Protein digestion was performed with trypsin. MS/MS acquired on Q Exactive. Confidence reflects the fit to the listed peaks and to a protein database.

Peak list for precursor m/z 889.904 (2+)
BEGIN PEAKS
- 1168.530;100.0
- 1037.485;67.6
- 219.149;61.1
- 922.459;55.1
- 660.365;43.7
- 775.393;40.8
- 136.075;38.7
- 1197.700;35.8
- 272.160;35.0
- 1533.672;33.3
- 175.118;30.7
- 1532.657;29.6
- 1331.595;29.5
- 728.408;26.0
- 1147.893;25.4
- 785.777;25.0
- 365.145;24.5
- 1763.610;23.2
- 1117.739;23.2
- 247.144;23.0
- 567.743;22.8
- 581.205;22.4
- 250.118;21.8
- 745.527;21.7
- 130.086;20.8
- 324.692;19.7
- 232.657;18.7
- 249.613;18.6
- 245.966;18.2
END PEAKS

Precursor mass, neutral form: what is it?
Subtract 1.00728 from the m/z and multiply the result by 2: 1777.793 Da.

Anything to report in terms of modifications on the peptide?
No, nothing to report.

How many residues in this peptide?
Number of residues: 15.

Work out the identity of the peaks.
175.118 y1 +R
660.365 y6
775.393 y7 +D
922.459 y8 +F
1037.485 y9 +D
1168.530 y10 +M
1331.595 y11 +Y
1532.657 y13 +SN
247.144 b2 +VF
219.149 a2
365.145 int SNY
136.075 immonium Y
1533.672 y13 isotope

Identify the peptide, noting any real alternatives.
VFSNYMDFDESGVLR [0.99]

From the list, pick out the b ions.
b2.

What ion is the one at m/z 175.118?
Identity of m/z 175.118: y1 - the last residue (R), charge 1+.